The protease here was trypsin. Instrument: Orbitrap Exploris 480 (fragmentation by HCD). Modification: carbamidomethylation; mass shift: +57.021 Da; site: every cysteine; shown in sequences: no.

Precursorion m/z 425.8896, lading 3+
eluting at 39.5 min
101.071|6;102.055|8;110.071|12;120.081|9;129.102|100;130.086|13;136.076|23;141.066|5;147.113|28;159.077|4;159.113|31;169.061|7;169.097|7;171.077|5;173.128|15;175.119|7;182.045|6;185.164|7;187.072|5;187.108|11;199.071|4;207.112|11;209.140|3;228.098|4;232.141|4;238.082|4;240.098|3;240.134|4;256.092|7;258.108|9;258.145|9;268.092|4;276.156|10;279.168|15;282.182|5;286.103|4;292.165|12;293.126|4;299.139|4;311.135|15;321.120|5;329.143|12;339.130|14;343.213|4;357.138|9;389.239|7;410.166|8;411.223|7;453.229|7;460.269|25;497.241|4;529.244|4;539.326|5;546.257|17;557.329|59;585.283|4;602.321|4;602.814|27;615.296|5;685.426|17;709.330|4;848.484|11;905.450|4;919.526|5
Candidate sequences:
1. AN(-17.03)STAYKPALEK: likely
Measured neutral mass: 1274.647 Da
Fragment annotation: E immonium 102.055 | y1-18 129.102 | y1-17 130.086 | Y immonium 136.076 | a2 141.066 | y1 147.113 | b2 169.061 | internal-PA 169.097 | a3 228.098 | b3-18 238.082 | b3 256.092 | y2-18 258.145 | internal-N(-17.03)ST-18 268.092 | y2 276.156 | y5^2 279.168 | internal-PAL 282.182 | internal-N(-17.03)ST 286.103 | internal-YK 292.165 | a4 329.143 | b4-18 339.130 | y6^2 343.213 | b4 357.138 | y3 389.239 | b5-18 410.166 | internal-PALE 411.223 | y5-18 539.326 | y5 557.329 | y11^2 602.814 | y6 685.426 | y7 848.484 | y8 919.526